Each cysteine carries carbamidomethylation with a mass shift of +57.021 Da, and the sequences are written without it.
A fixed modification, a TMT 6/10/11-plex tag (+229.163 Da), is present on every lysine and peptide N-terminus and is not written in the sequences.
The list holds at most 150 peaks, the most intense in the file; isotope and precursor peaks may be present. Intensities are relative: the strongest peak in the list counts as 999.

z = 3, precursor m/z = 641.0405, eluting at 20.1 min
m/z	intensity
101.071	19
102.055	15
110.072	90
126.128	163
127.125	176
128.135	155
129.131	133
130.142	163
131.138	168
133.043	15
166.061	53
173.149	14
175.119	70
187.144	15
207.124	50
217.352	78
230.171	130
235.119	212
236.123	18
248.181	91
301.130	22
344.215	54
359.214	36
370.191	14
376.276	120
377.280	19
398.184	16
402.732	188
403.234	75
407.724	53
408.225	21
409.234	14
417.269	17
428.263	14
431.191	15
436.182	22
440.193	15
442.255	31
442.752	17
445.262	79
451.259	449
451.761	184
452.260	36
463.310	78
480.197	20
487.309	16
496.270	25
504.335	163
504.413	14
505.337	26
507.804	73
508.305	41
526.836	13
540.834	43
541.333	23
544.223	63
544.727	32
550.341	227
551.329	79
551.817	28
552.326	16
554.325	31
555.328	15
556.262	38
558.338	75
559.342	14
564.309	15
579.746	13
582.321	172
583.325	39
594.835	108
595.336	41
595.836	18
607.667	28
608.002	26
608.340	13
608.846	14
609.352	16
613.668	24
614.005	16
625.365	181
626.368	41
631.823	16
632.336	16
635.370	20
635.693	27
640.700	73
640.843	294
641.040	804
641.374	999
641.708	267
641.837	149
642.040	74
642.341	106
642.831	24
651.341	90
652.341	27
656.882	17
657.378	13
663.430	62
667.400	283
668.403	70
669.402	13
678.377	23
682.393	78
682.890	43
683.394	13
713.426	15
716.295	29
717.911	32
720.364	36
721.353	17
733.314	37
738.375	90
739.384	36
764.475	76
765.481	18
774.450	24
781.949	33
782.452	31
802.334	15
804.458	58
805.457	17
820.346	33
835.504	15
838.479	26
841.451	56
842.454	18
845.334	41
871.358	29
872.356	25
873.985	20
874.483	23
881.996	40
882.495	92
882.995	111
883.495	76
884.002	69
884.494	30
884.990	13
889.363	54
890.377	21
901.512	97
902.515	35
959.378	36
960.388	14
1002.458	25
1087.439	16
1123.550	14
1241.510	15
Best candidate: EHINKPADAIQAR (90%)
Mods: only the fixed ones | Explained intensity: 39% | Bonds covered: 9 of 12 | Protein: DnaJ homolog subfamily C member 16 (Dnajc16, Q5FVM7) | Position in protein: 328-340 | Protein's organism: Rattus norvegicus
Peak identities: y_1 (175.12) | y_5 (558.34) | y_8 (841.45) | y_10(2+) (656.88) | y_11(2+) (713.43) | y_12(2+) (781.95) | b_1 (359.21) | b_2 (496.27) | b_3 (609.35) | b_5(2+) (540.83) | b_8(2+) (682.39) | b_9(2+) (717.91) | b_10(2+) (774.45) | b_11(2+) (838.48) | b_12(2+) (873.99) | p-NH3(3+) (635.37) | p(3+) (641.04) | imm Q (101.07) | imm E (102.06) | imm H (110.07) | tag ion (230.17) | reporter (126.13) | reporter (127.13) | reporter (128.14) | reporter (129.13) | reporter (130.14) | reporter (131.14) | b_5(2+) 13C (541.33) | y_5 13C (559.34) | p(3+) 13C (641.37) | p(3+) 13C2 (641.71) | p(3+) 13C3 (642.04) | y_10(2+) 13C (657.38) | b_8(2+) 13C (682.89) | b_8(2+) 13C2 (683.39) | y_12(2+) 13C (782.45) | y_8 13C (842.45) | b_12(2+) 13C (874.48)

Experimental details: The sample was sourced from Rattus norvegicus. Cleaved with trypsin. Spectra from Q Exactive HF, fragmentation method HCD.